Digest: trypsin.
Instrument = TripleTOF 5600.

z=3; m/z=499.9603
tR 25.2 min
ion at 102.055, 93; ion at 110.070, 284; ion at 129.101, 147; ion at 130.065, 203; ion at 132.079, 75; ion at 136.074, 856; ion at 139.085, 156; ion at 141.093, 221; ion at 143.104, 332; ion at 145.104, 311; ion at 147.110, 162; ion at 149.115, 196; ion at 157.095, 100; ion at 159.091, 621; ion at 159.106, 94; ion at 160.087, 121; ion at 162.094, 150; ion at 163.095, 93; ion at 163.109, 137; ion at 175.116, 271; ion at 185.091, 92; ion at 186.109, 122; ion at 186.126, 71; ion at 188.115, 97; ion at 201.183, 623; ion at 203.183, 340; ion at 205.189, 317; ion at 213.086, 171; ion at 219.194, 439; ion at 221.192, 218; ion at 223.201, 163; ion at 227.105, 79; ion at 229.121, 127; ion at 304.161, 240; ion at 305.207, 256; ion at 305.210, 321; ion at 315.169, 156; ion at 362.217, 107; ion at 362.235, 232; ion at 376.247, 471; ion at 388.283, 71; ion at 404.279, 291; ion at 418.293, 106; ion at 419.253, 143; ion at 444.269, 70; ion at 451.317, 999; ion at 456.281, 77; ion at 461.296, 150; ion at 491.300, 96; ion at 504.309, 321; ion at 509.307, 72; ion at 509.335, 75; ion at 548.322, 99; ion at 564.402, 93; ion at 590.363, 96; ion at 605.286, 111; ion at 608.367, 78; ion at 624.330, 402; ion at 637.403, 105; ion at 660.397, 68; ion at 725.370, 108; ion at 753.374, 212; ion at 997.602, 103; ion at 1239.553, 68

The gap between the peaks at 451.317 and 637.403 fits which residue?
With a residue mass of 186.079, tryptophan (W) matches the gap of 186.086.

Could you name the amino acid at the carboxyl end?
Lysine (K)

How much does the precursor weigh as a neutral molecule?
1496.859 Da, from (m/z − 1.00728) × 3.

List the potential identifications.
[iTRAQ8plex]-AQLDEWK[iTRAQ8plex]
Posterior probability: 0.90

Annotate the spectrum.
102.055 immonium E, 159.091 immonium W, 305.210 intact tag, 376.247 b1, 451.317 y1, 504.309 b2, 637.403 y2

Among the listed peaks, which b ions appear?
b1 and b2.

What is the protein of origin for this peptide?
RNA binding motif protein 25 (RBM25, A0ABI7ZGC1), residues 186 to 192.

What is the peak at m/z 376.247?
The ion at m/z 376.247 is b1, corresponding to the first residue (A), charge 1+.